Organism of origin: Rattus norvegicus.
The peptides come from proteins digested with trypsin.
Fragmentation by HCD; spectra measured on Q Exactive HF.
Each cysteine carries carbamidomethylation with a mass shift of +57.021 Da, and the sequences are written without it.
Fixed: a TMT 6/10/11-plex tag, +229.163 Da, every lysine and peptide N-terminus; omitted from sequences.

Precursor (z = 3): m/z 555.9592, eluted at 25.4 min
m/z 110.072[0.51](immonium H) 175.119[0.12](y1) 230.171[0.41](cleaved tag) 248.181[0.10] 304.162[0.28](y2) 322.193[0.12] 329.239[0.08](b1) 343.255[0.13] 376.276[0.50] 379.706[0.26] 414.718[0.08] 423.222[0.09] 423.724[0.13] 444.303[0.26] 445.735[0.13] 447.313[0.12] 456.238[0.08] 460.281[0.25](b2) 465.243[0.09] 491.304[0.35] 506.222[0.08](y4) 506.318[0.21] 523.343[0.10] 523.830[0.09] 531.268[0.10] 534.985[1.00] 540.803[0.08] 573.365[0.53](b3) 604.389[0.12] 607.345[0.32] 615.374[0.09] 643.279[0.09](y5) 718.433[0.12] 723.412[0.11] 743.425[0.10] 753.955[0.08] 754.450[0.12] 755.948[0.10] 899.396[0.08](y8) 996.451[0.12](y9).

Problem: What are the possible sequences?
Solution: VMLPPGAQHSDER 0.99